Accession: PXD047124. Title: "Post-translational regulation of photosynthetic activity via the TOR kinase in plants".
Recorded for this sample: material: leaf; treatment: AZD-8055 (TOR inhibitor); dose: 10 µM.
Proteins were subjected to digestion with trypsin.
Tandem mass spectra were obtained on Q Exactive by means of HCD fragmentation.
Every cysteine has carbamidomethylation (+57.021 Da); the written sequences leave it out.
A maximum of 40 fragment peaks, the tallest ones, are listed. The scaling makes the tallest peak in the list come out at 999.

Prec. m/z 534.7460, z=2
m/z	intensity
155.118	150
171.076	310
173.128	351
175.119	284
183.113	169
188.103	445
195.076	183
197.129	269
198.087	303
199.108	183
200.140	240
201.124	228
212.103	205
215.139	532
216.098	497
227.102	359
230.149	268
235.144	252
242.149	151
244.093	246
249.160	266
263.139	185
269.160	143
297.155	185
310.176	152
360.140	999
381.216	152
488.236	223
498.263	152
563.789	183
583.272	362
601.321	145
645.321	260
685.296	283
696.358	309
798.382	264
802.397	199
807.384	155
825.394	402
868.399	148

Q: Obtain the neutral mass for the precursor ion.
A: 1067.477 Da, obtained as 2 × (m/z − 1.00728).

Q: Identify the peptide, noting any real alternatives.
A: NEEISDSFK
Estimated probability: 0.98
Also possible: none

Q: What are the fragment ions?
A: 216.098 a2 | 244.093 b2 | 381.216 y3 | 583.272 y5 | 696.358 y6 | 807.384 y7-H2O | 825.394 y7

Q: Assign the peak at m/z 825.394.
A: The identity of the m/z 825.394 peak is y7: the last 7 residues (EISDSFK), charge 1+.

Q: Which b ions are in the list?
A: b2.

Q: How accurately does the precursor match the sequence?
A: The error is +0.3 ppm, given a calculated m/z of 534.7458.

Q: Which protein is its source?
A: phenylalanine--tRNA ligase (LOC104242188, A0A1U7Y8D9, Nicotiana sylvestris), residues 13 to 21.